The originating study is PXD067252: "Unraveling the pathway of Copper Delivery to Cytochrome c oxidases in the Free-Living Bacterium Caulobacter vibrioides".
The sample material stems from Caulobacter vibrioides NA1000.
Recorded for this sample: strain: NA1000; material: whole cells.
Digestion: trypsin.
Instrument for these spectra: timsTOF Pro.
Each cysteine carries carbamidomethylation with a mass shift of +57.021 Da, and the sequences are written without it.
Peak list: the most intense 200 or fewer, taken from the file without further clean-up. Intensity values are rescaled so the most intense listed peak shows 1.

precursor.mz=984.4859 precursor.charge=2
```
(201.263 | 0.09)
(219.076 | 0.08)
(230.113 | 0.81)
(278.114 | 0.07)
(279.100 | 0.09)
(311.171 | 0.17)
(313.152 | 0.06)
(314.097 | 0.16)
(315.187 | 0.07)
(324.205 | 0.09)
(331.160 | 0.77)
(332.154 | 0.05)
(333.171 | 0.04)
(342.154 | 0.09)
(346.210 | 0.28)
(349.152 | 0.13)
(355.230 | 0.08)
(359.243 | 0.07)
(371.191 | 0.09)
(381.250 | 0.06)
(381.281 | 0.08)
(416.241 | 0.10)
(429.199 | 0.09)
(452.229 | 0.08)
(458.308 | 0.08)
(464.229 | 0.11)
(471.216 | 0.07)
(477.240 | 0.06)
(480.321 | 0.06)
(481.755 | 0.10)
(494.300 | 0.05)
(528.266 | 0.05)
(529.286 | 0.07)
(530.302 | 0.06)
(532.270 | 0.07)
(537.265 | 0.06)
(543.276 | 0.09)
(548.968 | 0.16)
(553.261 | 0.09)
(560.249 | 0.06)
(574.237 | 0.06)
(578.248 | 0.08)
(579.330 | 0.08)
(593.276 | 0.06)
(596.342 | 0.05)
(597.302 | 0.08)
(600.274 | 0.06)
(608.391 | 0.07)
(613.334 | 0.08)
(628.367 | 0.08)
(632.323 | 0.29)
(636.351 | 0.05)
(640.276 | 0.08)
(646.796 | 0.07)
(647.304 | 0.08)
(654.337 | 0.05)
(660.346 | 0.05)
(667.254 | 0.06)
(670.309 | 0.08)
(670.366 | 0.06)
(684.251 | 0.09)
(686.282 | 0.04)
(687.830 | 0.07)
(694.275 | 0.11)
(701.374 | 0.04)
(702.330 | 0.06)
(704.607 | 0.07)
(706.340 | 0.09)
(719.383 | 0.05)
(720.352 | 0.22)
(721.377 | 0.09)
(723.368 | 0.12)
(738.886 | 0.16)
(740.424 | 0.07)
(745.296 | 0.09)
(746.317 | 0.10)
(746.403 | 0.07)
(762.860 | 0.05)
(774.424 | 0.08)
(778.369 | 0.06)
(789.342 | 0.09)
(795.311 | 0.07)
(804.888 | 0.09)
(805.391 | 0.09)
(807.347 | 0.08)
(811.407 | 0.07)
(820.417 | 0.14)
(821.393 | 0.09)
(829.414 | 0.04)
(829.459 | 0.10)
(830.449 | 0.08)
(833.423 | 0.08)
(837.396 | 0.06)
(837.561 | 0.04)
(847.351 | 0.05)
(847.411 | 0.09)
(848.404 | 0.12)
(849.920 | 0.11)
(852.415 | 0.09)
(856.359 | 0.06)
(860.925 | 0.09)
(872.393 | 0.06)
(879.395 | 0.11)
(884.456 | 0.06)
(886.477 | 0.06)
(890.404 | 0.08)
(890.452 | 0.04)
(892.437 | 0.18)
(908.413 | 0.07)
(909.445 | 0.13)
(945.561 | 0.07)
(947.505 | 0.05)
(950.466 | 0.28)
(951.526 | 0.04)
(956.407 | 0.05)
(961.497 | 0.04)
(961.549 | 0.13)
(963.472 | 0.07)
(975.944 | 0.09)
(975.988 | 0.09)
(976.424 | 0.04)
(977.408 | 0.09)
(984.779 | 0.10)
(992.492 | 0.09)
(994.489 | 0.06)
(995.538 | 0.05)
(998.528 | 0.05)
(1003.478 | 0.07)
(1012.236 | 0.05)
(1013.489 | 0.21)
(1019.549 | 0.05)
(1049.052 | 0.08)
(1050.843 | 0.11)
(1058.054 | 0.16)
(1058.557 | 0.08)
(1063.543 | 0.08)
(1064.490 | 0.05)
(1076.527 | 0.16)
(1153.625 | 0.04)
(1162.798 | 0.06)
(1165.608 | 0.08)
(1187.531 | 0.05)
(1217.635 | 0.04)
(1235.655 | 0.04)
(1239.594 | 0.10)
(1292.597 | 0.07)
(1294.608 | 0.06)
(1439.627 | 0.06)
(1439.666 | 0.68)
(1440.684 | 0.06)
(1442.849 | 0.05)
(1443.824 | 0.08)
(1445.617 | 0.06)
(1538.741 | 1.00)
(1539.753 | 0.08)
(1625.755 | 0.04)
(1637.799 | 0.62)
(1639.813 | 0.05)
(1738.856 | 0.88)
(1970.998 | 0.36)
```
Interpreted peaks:
230.113 y2
313.152 y3-H2O
331.160 y3
346.210 int FVV
646.796 b12++
647.304 b12++ isotope
719.383 b7
820.417 a8
848.404 b8
860.925 b16-H2O++
892.437 y8
909.445 b17-H2O++
961.497 b9
1076.527 b10
1292.597 b12
1439.666 b13
1538.741 b14
1539.753 b14 isotope
1637.799 b15
1738.856 b16
ID: KGEAYGLELDSEFVVTPN 85%
Error: +2.5 ppm | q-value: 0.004 | Protein: TonB-dependent receptor (CCNA_02048, A0A0H3C9P0) | Taxon: Caulobacter vibrioides | Residues whose order the peaks leave open: K1-L7, S11-E12, P17-N18